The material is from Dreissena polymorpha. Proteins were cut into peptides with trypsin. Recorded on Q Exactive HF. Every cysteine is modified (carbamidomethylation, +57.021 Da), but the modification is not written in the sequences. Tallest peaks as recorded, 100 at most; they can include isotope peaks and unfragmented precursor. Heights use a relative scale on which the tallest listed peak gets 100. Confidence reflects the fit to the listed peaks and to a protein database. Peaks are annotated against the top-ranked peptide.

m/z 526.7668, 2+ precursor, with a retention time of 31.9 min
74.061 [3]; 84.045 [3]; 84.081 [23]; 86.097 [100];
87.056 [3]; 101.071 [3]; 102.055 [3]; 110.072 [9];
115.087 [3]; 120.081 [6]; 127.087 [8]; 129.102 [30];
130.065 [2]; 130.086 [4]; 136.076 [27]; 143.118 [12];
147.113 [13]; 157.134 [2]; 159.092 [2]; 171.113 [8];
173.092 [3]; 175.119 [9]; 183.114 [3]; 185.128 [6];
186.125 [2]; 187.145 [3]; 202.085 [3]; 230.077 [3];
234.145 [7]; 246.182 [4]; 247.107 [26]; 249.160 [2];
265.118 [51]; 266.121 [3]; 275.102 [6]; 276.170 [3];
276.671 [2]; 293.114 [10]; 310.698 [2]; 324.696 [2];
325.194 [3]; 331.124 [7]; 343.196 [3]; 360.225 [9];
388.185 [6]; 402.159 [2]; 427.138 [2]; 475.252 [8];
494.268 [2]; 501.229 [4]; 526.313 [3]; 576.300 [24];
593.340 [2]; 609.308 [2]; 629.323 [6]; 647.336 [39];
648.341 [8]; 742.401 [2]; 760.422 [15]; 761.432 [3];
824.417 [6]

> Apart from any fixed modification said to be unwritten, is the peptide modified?
No, none.

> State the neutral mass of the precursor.
1051.519 Da, calculated as (m/z − 1.00728) × 2.

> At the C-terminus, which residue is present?
K = lysine.

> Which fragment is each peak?
- 74.06: T immonium
- 84.05: E-H2O immonium
- 84.08: K-NH3 immonium
- 86.10: L/I immonium
- 87.06: N immonium
- 102.06: a1
- 129.10: y1-H2O
- 130.09: y1-NH3
- 136.08: Y immonium
- 147.11: y1
- 157.13: int. LA-CO
- 173.09: int. AT
- 185.13: int. LA
- 230.08: int. DN
- 246.18: y2
- 265.12: a2
- 266.12: a2 iso1
- 275.10: b2-H2O
- 293.11: b2
- 331.12: int. TDN
- 343.20: y3-NH3
- 360.23: y3
- 388.19: b3-H2O
- 475.25: y4
- 576.30: y5
- 629.32: y6-H2O
- 647.34: y6
- 648.34: y6 iso1
- 760.42: y7
- 761.43: y7 iso1

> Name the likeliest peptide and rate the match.
1. EYLATDNVK | 99%